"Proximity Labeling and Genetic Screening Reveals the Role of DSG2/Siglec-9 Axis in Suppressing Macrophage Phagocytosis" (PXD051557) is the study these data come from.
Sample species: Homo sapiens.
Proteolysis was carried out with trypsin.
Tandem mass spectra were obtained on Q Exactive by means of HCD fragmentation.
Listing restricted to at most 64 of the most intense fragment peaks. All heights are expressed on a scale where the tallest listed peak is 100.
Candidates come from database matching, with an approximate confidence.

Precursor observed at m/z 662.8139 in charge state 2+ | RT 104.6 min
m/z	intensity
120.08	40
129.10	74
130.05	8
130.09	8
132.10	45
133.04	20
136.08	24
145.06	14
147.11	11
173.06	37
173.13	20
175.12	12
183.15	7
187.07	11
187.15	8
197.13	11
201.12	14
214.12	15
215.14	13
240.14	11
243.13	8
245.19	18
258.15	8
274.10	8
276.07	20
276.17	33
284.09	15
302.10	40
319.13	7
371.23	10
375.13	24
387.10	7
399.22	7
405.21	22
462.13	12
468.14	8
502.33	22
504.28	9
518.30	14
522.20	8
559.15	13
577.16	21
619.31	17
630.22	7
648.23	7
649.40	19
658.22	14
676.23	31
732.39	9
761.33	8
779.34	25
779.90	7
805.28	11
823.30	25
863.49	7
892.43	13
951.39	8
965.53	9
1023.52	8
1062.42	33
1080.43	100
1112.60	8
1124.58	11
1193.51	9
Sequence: DGEC(cam)DVFKEIL (0.90)
Mods: carbamidomethylation on C4 | Calculated monoisotopic mass: 1323.6017 Da | Error: +8.7 ppm | Matched intensity: 68% | Bond coverage: 9 of 10 | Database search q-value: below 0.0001 | From protein: Discoidin, CUB and LCCL domain-containing protein 2 (DCBLD2, Q96PD2) | Residues: 765-775 | Measured neutral mass: 1323.613 Da | Order taken from the database: D1-G2
Ion assignments: imm. F (120.08) | y1 (132.10) | imm. C(cam) (133.04) | a2 (145.06) | b2 (173.06) | internal GE (187.07) | internal EI-CO (215.14) | internal KE-H2O (240.14) | internal EI (243.13) | y2 (245.19) | internal KE (258.15) | a3 (274.10) | internal C(cam)D (276.07) | internal FK (276.17) | b3-H2O (284.09) | b3 (302.10) | internal KEI (371.23) | internal C(cam)DV (375.13) | internal FKE (405.21) | b4 (462.13) | y4 (502.33) | internal VFKE (504.28) | internal FKEI (518.30) | internal C(cam)DVF (522.20) | b5-H2O (559.15) | b5 (577.16) | a6 (648.23) | y5 (649.40) | b6-H2O (658.22) | b6 (676.23) | b7-H2O (805.28) | b7 (823.30) | y7 (863.49) | b8 (951.39) | y8 (1023.52) | b9-H2O (1062.42) | b9 (1080.43) | b10 (1193.51)